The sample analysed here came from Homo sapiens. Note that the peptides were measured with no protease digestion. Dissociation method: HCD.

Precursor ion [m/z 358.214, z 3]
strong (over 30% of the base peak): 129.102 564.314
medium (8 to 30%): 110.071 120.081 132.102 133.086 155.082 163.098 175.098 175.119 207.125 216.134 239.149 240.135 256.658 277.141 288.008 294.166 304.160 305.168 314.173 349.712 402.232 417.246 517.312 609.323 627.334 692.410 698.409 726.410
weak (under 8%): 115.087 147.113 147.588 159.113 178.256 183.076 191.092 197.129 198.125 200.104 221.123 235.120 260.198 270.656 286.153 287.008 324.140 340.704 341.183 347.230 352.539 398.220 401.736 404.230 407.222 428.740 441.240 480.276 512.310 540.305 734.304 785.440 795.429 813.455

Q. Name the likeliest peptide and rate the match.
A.
1. HRFVSVSKL	99%

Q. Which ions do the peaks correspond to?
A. 110.071 (Imm-H) | 120.081 (Imm-F) | 132.102 (y1) | 147.588 (b2^2+) | 221.123 (b3^2+) | 260.198 (y2) | 270.656 (b4^2+) | 277.141 (b2-NH3) | 294.166 (b2) | 305.168 (b5-H2O^2+) | 314.173 (b5^2+) | 347.230 (y3) | 352.539 (p-NH3^3+) | 398.220 (b7-H2O^2+) | 407.222 (b7^2+) | 441.240 (b3) | 512.310 (a4) | 540.305 (b4) | 609.323 (b5-H2O) | 627.334 (b5) | 698.409 (a6) | 726.410 (b6) | 795.429 (b7-H2O)

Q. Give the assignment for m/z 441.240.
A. The m/z 441.240 peak is b3, meaning the first 3 residues (HRF), charge 1+.